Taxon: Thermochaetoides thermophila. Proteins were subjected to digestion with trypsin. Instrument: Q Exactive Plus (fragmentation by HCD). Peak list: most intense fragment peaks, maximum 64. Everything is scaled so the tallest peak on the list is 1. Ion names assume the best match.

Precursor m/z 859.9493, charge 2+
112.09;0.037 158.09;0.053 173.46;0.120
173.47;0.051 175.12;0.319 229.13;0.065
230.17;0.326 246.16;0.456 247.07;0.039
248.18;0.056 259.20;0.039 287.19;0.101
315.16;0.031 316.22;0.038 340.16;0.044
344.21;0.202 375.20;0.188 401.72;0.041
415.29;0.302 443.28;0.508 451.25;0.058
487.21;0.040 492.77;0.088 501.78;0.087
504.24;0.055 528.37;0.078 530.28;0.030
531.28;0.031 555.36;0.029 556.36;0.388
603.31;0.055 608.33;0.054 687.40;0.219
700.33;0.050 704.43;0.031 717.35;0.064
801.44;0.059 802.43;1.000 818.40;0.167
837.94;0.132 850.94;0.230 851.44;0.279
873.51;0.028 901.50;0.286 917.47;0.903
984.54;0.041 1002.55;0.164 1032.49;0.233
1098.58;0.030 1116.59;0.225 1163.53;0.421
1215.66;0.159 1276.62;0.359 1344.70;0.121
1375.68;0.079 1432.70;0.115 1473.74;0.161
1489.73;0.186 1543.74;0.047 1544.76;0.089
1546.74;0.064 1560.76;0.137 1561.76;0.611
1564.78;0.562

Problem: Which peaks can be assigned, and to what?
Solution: y1 +R at 175.12, y2 +A at 246.16, y3 +E at 375.20, y4 +E at 504.24, y5 +V at 603.31, y6 +N at 717.35, y7 +T at 818.40, y8 +V at 917.47, y9 +D at 1032.49, y10 +M at 1163.53, y11 +I at 1276.62, y12 +V at 1375.68, y13 +G at 1432.70, b1 +(+229.16)-G at 287.19, b2 +G at 344.21, b3 +V at 443.28, b4 +I at 556.36, b5 +M at 687.40, b6 +D at 802.43, b7 +V at 901.50, b8 +T at 1002.55, b9 +N at 1116.59, b10 +V at 1215.66, b11 +E at 1344.70, b12 +E at 1473.74, y1-NH3 at 158.09, y2-NH3 at 229.13, y4-NH3 at 487.21, y6-NH3 at 700.33, b8-H2O at 984.54, b9-H2O at 1098.58, a1 at 259.20, a2 at 316.22, a3 at 415.29, a4 at 528.37, a7 at 873.51, precursor-H2O^2 at 850.94, precursor-NH3^2 at 851.44, int MD at 247.07, int VTN at 315.16, imm(R-NH3) at 112.09, intact tag at 230.17

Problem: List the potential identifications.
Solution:
1. (+229.16)-GGVIMDVTNVEEAR, probability 99%

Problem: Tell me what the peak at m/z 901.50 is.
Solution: The peak at m/z 901.50 is the ion b7, which here means the first 7 residues (GGVIMDV), charge 1+.

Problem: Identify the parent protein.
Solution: pyridoxal 5'-phosphate synthase (glutamine hydrolyzing) (CTHT_0037170, G0S7V9, Chaetomium thermophilum), residues 29 to 42.

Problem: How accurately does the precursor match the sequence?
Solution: With a calculated m/z of 859.9509, the error comes to -1.8 ppm.

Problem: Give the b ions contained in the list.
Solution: b1, b2, b3, b4, b5, b6, b7, b8, b9, b10, b11 and b12.